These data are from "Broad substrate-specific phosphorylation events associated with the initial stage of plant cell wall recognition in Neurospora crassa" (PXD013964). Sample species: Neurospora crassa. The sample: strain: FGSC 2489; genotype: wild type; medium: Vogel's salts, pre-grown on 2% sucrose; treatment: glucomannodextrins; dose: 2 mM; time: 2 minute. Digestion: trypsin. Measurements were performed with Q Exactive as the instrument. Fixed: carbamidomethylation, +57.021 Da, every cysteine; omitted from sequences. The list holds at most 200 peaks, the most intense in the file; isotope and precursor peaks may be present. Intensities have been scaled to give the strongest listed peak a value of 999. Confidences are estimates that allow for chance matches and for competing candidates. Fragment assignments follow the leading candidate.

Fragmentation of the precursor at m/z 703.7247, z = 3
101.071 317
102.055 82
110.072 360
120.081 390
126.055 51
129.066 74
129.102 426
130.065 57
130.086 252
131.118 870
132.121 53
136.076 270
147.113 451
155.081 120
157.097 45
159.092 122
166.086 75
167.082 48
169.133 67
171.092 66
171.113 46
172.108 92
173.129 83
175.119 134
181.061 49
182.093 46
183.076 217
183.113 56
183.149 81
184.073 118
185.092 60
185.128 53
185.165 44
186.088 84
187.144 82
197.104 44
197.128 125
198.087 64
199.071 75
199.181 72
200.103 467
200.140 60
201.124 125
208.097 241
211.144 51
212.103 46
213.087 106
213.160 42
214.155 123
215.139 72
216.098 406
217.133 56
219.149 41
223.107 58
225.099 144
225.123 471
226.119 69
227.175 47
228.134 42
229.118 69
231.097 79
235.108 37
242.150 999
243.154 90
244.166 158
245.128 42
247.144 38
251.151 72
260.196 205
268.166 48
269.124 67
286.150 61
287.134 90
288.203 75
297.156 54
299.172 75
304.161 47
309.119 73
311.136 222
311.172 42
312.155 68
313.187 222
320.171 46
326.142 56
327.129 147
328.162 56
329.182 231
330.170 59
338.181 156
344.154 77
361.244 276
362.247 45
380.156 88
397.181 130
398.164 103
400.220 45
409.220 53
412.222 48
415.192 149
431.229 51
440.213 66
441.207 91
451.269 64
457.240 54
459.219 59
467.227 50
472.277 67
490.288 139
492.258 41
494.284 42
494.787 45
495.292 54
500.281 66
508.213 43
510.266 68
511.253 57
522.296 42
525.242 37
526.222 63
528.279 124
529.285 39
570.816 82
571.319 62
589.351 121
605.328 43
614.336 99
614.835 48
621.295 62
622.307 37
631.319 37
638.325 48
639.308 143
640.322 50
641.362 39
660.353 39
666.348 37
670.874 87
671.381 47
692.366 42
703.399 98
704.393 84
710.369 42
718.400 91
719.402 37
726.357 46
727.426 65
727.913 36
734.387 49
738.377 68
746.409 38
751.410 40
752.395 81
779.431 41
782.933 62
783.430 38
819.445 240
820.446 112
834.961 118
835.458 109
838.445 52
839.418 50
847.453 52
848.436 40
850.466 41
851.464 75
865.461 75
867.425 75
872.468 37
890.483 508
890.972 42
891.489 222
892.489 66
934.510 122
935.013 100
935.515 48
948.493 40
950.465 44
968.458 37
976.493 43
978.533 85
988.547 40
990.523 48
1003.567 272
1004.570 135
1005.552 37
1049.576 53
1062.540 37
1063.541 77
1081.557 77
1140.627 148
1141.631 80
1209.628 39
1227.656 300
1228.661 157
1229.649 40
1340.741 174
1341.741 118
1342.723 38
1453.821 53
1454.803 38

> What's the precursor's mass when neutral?
Evaluating 3 × (m/z − 1.00728) gives 2108.152 Da.

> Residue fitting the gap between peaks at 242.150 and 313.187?
For a gap of 71.037, the match is alanine (A), with residue mass 71.037.

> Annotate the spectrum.
y(1) +K 147.113
y(2) +L 260.196
y(3) +T 361.244
y(4) +E 490.288
y(5) +V 589.351
y(6) +E 718.400
y(7) +T 819.445
y(8) +A 890.483
y(9) +L 1003.567
y(10) +H 1140.627
y(10)^2 570.816
y(11) +S 1227.656
y(11)^2 614.336
y(12) +I 1340.741
y(12)^2 670.874
y(13) +I 1453.821
y(15)^2 +SQ 834.961
y(17)^2 +AQ 934.510
b(2) +IQ 242.150
b(3) +A 313.187
b(5) +QS 528.279
y(1)-H2O 129.102
y(1)-NH3 130.086
y(4)-H2O 472.277
y(8)-H2O 872.468
y(11)-H2O^2 605.328
y(14)-NH3^2 782.933
b(2)-NH3 225.123
b(5)-H2O 510.266
b(5)-NH3 511.253
b(6)-H2O 638.325
b(6)-NH3 639.308
b(7)-H2O 751.410
b(7)-NH3 752.395
a(2) 214.155
a(5) 500.281
QA-CO internal 172.108
IS-CO internal 173.129
IS-H2O internal 183.113
LA internal 185.128
TL-CO internal 187.144
SH-CO internal 197.104
TL-H2O internal 197.128
QS-H2O internal 198.087
II-CO internal 199.181
QA internal 200.103
IS internal 201.124
TE-H2O internal 213.087
TL internal 215.139
QS internal 216.098
SH internal 225.099
II internal 227.175
EV internal 229.118
TE internal 231.097
HL internal 251.151
AQS-H2O internal 269.124
AQS internal 287.134
SQI-H2O internal 311.172
ISH-H2O internal 320.171
QAQ internal 328.162
SQI internal 329.182
ISH internal 338.181
QSQ internal 344.154
SHLA internal 409.220
QAQS internal 415.192
IISH internal 451.269
QSQI internal 457.240
immonium Q 101.071
immonium E 102.055
immonium H 110.072
b(2) M+1 243.154
y(3) M+1 362.247
b(5) M+1 529.285
y(10)^2 M+1 571.319
y(11)^2 M+1 614.835
y(12)^2 M+1 671.381
y(6) M+1 719.402
y(14)-NH3^2 M+1 783.430
y(7) M+1 820.446
y(15)^2 M+1 835.458
y(8) M+1 891.489
y(8) M+2 892.489
y(17)^2 M+1 935.013
y(17)^2 M+2 935.515
y(9) M+1 1004.570
y(10) M+1 1141.631
y(11) M+1 1228.661
y(12) M+1 1341.741

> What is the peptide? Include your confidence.
IQAQSQIISHLATEVETLK
Confidence: confident, 99%
Competing matches: none in contention

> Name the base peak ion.
The signal at m/z 242.150 is annotated b(2): the first 2 residues (IQ), charge 1+.

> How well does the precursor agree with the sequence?
Theory gives m/z 703.7232; the error is then +2.1 ppm.

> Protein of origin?
Coronin (crn, Q7RXM4), residues 562 to 580.

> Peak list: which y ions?
y1, y2, y3, y4, y5, y6, y7, y8, y9, y10, y11, y12, y13, y15 and y17.